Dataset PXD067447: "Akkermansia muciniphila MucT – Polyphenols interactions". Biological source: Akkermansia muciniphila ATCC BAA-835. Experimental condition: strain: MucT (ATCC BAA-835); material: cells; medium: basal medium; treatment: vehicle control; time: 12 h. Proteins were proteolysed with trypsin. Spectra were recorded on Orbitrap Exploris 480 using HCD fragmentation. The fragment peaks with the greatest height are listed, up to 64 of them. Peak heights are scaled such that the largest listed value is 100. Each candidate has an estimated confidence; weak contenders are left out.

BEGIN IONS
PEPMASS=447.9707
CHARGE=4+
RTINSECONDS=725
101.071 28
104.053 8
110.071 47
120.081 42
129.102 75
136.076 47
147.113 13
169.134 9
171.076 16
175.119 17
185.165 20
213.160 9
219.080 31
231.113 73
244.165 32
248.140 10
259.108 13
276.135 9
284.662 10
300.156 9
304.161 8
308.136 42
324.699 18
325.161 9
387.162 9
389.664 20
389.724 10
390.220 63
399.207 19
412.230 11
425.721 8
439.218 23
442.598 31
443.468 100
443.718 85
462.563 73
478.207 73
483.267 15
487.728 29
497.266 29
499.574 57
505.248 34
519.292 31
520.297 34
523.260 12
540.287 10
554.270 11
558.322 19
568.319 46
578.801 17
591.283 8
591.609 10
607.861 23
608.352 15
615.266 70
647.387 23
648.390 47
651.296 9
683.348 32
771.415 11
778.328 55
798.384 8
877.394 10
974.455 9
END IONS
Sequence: QFQGRPTPVYHC(+71.04)ER
P(correct): 90%
Mods: propionamide on C12
Monoisotopic mass: 1787.8526 Da
Error: +0.6 ppm
Cleavages seen: 10 of 13
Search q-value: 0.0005
From protein: Tryptophan synthase beta chain (trpB, B2UM74)
Location: 59-72
What each peak is: a1 (101.071) | imm. H (110.071) | imm. F (120.081) | imm. Y (136.076) | y1 (175.119) | a2 (248.140) | b2-NH3 (259.108) | b2 (276.135) | b5-H2O++ (300.156) | y2 (304.161) | y4++ (308.136) | b3-NH3 (387.162) | y5++ (389.664) | b7-H2O++ (399.207) | internal GRPT (412.230) | prec-H2O++++ (443.468) | prec-NH3++++ (443.718) | y11+++ (462.563) | y3 (478.207) | y7++ (487.728) | b9-H2O++ (497.266) | y12+++ (505.248) | y13+++ (554.270) | b10-H2O++ (578.801) | y4 (615.266) | y5 (778.328) | b7-NH3 (798.384) | y6 (877.394) | y7 (974.455)